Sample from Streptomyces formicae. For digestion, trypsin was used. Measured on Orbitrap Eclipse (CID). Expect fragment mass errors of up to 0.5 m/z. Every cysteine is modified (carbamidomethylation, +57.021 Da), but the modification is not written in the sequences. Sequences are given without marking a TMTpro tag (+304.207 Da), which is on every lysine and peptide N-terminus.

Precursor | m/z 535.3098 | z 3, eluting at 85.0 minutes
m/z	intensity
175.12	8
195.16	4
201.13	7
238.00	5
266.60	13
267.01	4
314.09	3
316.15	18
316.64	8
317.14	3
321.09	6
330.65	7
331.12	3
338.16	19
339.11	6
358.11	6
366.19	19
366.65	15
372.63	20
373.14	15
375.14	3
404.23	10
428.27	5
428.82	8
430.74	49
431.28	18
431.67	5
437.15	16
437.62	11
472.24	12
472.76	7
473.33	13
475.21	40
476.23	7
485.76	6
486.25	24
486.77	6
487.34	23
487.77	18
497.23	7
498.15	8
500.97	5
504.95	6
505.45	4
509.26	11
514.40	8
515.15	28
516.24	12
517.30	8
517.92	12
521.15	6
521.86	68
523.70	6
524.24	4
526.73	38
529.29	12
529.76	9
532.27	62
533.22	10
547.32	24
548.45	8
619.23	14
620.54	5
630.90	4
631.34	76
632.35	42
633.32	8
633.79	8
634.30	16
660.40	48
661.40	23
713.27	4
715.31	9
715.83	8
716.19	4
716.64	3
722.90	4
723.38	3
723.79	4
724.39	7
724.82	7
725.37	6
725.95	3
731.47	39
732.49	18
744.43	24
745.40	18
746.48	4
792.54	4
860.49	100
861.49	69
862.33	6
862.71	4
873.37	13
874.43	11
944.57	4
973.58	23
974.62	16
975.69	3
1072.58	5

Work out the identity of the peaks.
175.12 -> y1 +R; 338.16 -> y2 +Y; 475.21 -> y3 +H; 532.27 -> y4 +G; 266.60 -> y4^2; 631.34 -> y5 +V; 316.15 -> y5^2; 744.43 -> y6 +L; 372.63 -> y6^2; 873.37 -> y7 +E; 437.15 -> y7^2; 944.57 -> y8 +A; 472.76 -> y8^2; 547.32 -> b2 +LE; 660.40 -> b3 +L; 731.47 -> b4 +A; 860.49 -> b5 +E; 430.74 -> b5^2; 973.58 -> b6 +L; 487.77 -> b6^2; 1072.58 -> b7 +V; 633.79 -> b9^2 +GH; 715.31 -> b10^2 +Y; 476.23 -> y3 M+1; 533.22 -> y4 M+1; 548.45 -> b2 M+1; 661.40 -> b3 M+1; 732.49 -> b4 M+1; 861.49 -> b5 M+1; 974.62 -> b6 M+1

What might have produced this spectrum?
- LELAELVGHYR, 0.99

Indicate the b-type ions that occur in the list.
b2, b3, b4, b5, b6, b7, b9 and b10.